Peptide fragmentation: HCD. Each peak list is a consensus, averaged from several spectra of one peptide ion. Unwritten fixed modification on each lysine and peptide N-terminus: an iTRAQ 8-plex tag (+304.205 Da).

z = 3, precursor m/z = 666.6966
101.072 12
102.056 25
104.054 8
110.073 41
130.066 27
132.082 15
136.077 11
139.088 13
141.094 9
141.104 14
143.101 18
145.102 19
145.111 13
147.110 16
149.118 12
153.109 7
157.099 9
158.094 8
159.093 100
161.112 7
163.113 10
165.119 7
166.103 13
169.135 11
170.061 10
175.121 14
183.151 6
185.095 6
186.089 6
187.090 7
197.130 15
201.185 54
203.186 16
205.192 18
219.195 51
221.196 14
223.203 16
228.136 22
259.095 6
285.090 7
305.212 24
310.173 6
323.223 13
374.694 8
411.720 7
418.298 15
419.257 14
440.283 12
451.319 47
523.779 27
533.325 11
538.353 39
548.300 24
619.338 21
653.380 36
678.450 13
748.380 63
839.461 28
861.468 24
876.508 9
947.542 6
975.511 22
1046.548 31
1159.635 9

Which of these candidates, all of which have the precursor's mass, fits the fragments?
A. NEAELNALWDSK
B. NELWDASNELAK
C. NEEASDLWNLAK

The answer is A, NEAELNALWDSK.

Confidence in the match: firm, 99%
Fragment ions:
imm W: 159.09
b4: 748.38
y1: 451.32
y2: 538.35
y3: 653.38
b7: 1046.55
y4: 839.46
imm E: 102.06
b5: 861.47
whole tag: 305.21
b2: 548.30
b6: 975.51
b3: 619.34
b1: 419.26
b8: 1159.64
y4-NH3++: 411.72